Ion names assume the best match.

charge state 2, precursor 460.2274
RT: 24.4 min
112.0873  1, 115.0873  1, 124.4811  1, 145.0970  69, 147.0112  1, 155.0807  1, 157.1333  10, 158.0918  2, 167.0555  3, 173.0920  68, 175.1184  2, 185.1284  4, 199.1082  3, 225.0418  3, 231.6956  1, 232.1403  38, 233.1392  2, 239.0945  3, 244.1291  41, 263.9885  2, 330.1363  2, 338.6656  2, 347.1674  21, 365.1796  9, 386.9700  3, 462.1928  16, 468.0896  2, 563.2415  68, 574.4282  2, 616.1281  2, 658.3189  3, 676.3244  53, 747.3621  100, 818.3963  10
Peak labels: y1 +R = 175.1184, y2 +G = 232.1403, y3 +D = 347.1674, y4 +D = 462.1928, y5 +T = 563.2415, y6 +L = 676.3244, y6²⁺ = 338.6656, y7 +A = 747.3621, y8 +A = 818.3963, b2 +TA = 173.0920, b3 +A = 244.1291, y1-NH3 = 158.0918, y3-NH3 = 330.1363, y6-H2O = 658.3189, y7-H2O²⁺ = 365.1796, b2-H2O = 155.0807, a2 = 145.0970, internal AL-CO = 157.1333, internal AL = 185.1284, R-NH3 immonium = 112.0873
Top candidate: TAALTDDGR
Certainty: very high
Monoisotopic mass: 918.4407 Da
Precursor mass error: -0.5 ppm
Matched intensity: 95%
Bond coverage: 8 of 8
Source protein: Regulator of chromosome condensation (RCC1, P18754)
Protein positions: 131-139

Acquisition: The sample originates from Homo sapiens. These are HCD spectra.